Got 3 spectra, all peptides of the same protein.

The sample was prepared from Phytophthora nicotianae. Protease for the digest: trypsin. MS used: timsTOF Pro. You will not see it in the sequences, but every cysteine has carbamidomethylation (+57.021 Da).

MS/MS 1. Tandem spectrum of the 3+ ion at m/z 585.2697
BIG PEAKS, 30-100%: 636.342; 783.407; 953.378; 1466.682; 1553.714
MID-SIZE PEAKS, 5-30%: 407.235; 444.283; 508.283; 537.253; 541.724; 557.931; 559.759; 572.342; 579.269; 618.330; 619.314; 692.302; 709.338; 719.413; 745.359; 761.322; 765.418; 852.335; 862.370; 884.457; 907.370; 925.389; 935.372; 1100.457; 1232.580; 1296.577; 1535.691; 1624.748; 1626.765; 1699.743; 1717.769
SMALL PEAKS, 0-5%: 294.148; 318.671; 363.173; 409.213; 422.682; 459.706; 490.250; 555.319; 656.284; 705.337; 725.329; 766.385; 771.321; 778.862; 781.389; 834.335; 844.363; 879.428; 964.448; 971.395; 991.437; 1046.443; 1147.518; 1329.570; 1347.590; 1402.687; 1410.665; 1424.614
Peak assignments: {"y2 +M[Oxidation]K": 294.148, "y3 +I": 407.235, "y4 +T": 508.283, "y5 +Q": 636.342, "y5^2+": 318.671, "y6 +F": 783.407, "y7 +T": 884.457, "y10 +HDC": 1296.577, "y11^2+ +I": 705.337, "y12 +G": 1466.682, "y13 +S": 1553.714, "y14 +A": 1624.748, "b9": 971.395, "b12 +FQT": 1347.590, "y4-CH4SO": 444.283, "y5-CH4SO": 572.342, "y5-H2O": 618.330, "y5-NH3": 619.314, "y6-CH4SO": 719.413, "y6-NH3": 766.385, "y10-CH4SO": 1232.580, "y12-CH4SO": 1402.687, "y12-NH3^2+": 725.329, "y13-H2O": 1535.691, "b7-H2O": 692.302, "b8-H2O": 852.335, "b9-H2O": 953.378, "b10-H2O": 1100.457, "b12-H2O": 1329.570, "p-H2O^3+": 579.269}
Best hit: EASGIHDCTFQTIM[Oxidation]K (0.99)

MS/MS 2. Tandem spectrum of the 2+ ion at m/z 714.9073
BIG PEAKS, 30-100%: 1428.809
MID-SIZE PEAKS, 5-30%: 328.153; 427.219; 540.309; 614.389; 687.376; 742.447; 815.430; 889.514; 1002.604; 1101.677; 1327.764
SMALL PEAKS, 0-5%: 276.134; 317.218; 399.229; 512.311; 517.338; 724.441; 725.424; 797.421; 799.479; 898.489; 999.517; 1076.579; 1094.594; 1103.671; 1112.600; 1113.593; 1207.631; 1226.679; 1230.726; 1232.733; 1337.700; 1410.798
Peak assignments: {"y3 +IGK": 317.218, "y5 +SL": 517.338, "y6 +P": 614.389, "y7 +Q": 742.447, "y8 +F": 889.514, "y9 +L": 1002.604, "y10 +V": 1101.677, "y11 +E": 1230.726, "y12 +P": 1327.764, "b3 +TPE": 328.153, "b4 +V": 427.219, "b5 +L": 540.309, "b6 +F": 687.376, "b7 +Q": 815.430, "b9 +PS": 999.517, "b10 +L": 1112.600, "y7-H2O": 724.441, "y7-NH3": 725.424, "b7-H2O": 797.421, "b10-H2O": 1094.594, "a5": 512.311, "p": 1428.809, "internal FQ": 276.134}
Best hit: TPEVLFQPSLIGK (0.99)

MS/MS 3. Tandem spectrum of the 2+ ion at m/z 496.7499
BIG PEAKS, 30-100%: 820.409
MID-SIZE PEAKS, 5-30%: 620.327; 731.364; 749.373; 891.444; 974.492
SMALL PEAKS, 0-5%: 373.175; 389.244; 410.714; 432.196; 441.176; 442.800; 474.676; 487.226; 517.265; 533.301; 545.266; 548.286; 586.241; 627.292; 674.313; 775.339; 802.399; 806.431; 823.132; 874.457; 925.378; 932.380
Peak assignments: {"y3 +LEK": 389.244, "y5 +SG": 533.301, "y6 +S": 620.327, "y7 +E": 749.373, "y8 +A": 820.409, "y8^2+": 410.714, "y9 +A": 891.444, "b4": 373.175, "y7-H2O": 731.364, "y8-H2O": 802.399, "b7-H2O": 586.241}
Best hit: TAAESSGLEK (0.99)

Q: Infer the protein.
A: Actin-1 (L914_14321, W2IIE4).

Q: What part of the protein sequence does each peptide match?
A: TAAESSGLEK (230-239), TPEVLFQPSLIGK (258-270), EASGIHDCTFQTIMK (271-285).

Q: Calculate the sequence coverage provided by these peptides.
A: 10%, that is 38 of 376 residues.